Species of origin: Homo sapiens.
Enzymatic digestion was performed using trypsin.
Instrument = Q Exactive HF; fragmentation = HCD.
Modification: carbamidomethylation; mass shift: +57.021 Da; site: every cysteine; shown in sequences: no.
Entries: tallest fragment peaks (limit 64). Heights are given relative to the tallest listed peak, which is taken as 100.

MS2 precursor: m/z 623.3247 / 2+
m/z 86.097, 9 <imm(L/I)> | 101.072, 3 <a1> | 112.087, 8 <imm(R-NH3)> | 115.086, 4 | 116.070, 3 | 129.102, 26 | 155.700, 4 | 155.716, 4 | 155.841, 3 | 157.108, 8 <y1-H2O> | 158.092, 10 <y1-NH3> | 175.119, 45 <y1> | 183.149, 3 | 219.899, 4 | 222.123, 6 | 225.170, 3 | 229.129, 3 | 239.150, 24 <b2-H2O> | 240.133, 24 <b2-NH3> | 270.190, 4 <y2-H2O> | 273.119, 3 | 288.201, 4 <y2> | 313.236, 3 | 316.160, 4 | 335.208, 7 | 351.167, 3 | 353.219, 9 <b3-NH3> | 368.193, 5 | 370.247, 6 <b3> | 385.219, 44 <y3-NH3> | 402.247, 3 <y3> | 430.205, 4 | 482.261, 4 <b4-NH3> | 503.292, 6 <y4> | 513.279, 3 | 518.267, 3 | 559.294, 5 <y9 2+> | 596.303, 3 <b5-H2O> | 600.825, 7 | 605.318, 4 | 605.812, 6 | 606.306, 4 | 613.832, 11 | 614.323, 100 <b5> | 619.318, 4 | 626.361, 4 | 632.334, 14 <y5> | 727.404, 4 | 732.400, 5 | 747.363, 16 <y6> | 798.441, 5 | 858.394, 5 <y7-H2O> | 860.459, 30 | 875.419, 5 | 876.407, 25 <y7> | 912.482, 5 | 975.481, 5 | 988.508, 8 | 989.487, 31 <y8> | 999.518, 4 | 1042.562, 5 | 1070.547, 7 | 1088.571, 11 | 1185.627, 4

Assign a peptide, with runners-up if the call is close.
1) QKLQ(deam)DETNLR	very strong, 99%

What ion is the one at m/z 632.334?
m/z 632.334, ion y5, the last 5 residues (ETNLR), charge 1+.

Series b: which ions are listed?
b3 and b5.

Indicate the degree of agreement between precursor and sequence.
The mass error is -1.0 ppm, as the calculated m/z is 623.3253.